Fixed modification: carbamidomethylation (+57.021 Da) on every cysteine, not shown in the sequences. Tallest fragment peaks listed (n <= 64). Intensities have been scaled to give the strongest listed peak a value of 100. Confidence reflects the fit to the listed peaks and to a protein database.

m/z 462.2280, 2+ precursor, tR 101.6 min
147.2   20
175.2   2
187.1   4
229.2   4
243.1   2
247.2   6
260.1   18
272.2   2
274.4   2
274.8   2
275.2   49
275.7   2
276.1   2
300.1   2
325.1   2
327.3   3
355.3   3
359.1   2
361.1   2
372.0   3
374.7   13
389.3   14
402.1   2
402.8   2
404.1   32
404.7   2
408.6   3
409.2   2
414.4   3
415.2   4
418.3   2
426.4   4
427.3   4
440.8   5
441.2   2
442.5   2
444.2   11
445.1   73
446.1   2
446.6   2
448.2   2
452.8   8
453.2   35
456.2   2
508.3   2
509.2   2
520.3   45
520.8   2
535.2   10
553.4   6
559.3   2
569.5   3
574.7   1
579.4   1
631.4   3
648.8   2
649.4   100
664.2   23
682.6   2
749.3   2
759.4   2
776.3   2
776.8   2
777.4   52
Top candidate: (+27.99)-FVEMEIK, probability 0.90
Modifications: formylation on the N-terminus
Formula: C42H66N8O13S
Monoisotopic mass: 922.4470 Da
Matched intensity: 67%
Cleavages seen: 6 of 6
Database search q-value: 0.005
Species: Prymnesium parvum
Observed mass: 922.441 Da
Peak labels:
147.2   20 y1
175.2   2 n/a
187.1   4 n/a
229.2   4 n/a
243.1   2 n/a
247.2   6 a2
260.1   18 y2
272.2   2 n/a
274.4   2 n/a
274.8   2 n/a
275.2   49 b2
275.7   2 n/a
276.1   2 n/a
300.1   2 n/a
325.1   2 n/a
327.3   3 n/a
355.3   3 n/a
359.1   2 n/a
361.1   2 n/a
372.0   3 n/a
374.7   13 y6^2
389.3   14 y3
402.1   2 n/a
402.8   2 n/a
404.1   32 b3
404.7   2 n/a
408.6   3 n/a
409.2   2 n/a
414.4   3 n/a
415.2   4 n/a
418.3   2 n/a
426.4   4 n/a
427.3   4 n/a
440.8   5 n/a
441.2   2 n/a
442.5   2 n/a
444.2   11 n/a
445.1   73 n/a
446.1   2 n/a
446.6   2 n/a
448.2   2 n/a
452.8   8 n/a
453.2   35 p-H2O^2
456.2   2 n/a
508.3   2 n/a
509.2   2 n/a
520.3   45 y4
520.8   2 n/a
535.2   10 b4
553.4   6 n/a
559.3   2 n/a
569.5   3 n/a
574.7   1 n/a
579.4   1 n/a
631.4   3 n/a
648.8   2 n/a
649.4   100 y5
664.2   23 b5
682.6   2 n/a
749.3   2 n/a
759.4   2 b6-H2O
776.3   2 n/a
776.8   2 n/a
777.4   52 b6

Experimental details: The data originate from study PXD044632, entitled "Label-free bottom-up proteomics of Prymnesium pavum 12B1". Sample from Prymnesium parvum. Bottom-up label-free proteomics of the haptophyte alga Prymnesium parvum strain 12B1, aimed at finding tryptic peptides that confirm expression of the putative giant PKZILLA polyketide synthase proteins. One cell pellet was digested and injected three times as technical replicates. The enzyme used for digestion was trypsin. The instrument in this experiment was Orbitrap Fusion; ions were fragmented by CID. Expect fragment mass errors of up to 0.5 m/z.